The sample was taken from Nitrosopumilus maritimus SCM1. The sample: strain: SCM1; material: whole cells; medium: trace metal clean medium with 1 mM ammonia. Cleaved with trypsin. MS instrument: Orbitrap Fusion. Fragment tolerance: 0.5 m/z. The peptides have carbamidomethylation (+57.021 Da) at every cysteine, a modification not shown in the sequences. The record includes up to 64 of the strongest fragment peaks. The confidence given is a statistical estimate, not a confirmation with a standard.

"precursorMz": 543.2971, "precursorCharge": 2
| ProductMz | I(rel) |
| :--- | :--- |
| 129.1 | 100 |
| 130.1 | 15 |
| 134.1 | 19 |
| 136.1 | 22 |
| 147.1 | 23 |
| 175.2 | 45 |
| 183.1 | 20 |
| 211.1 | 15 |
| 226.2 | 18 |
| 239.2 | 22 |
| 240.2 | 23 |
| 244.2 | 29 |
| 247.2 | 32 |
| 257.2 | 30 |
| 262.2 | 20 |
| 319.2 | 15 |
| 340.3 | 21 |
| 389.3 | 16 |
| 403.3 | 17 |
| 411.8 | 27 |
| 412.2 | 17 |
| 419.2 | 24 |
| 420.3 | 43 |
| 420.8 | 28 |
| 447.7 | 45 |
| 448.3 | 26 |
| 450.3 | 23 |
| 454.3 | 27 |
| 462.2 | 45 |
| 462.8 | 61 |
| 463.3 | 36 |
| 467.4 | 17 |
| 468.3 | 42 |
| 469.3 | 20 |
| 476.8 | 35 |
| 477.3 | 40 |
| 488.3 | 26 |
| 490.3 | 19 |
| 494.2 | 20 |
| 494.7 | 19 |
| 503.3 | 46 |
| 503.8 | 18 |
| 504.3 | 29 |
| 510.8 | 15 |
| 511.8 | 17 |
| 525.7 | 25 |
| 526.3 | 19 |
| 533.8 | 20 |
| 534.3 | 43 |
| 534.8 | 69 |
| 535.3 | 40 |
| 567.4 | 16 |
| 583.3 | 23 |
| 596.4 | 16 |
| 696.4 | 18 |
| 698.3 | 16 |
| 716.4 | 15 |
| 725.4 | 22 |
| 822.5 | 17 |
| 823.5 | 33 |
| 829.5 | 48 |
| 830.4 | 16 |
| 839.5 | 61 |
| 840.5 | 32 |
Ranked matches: {"KKPLEENLD": "confident"}
Mass error: +3.0 ppm | Matched intensity: 30% | Protein: CBS domain containing protein (Nmar_1007, A9A3H1) | Measured neutral mass: 1084.580 Da | Residues the ladder does not order: P3-L4
Annotated peaks:
134.1	y1
247.2	y2
490.3	y4
829.5	y7
257.2	b2
467.4	b4
596.4	b5
725.4	b6
839.5	b7
420.3	b7^2
476.8	b8^2
239.2	b2-H2O
240.2	b2-NH3
450.3	b4-NH3
822.5	b7-NH3
534.8	prec-H2O^2
830.4	y7 M+1
840.5	b7 M+1